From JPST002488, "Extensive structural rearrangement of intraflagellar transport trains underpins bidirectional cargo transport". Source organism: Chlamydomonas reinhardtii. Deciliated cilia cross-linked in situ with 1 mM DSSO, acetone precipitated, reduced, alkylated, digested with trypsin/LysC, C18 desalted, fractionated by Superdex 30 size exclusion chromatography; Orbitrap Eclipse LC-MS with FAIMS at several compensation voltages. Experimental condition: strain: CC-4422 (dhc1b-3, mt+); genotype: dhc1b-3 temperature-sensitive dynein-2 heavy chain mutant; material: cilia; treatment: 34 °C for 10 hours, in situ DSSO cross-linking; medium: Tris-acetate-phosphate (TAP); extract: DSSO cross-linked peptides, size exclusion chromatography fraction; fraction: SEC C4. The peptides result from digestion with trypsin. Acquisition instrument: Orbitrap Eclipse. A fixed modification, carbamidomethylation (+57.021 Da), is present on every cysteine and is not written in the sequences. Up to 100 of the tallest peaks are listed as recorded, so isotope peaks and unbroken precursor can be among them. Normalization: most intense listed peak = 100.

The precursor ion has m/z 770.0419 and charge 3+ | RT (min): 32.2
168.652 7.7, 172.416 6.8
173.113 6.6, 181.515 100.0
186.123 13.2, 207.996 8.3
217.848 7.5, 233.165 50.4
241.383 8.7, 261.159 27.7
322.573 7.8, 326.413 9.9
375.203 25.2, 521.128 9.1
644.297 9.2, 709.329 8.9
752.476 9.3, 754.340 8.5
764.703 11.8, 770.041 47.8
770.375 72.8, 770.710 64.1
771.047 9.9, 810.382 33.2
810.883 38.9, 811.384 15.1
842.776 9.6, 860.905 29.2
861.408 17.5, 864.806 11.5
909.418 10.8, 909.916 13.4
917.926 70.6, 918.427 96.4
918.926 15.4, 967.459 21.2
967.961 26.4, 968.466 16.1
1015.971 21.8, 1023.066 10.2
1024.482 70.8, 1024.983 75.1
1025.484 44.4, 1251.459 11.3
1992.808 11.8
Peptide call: FINVNTPYEAHREEFNTAR
Estimated confidence: 90%
Precursor error: +0.3 ppm | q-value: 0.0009 | From protein: Uncharacterized protein (CHLRE_02g092800v5, A8I9F3) | Species: Chlamydomonas reinhardtii | Neutral mass: 2307.104 Da | Residues the ladder does not order: F1-I2, P7-R19
Interpreted peaks:
233.165	a2
261.159	b2
375.203	b3
770.041	prec^3+
770.375	prec^3+ M+1
770.710	prec^3+ M+2
771.047	prec^3+ M+3
810.382	y13^2+
810.883	y13^2+ M+1
811.384	y13^2+ M+2
860.905	y14^2+
861.408	y14^2+ M+1
909.418	y15-17^2+
909.916	y15-17^2+ M+1
917.926	y15^2+
918.427	y15^2+ M+1
918.926	y15^2+ M+2
967.459	y16^2+
967.961	y16^2+ M+1
968.466	y16^2+ M+2
1015.971	y17-17^2+
1024.482	y17^2+
1024.983	y17^2+ M+1
1025.484	y17^2+ M+2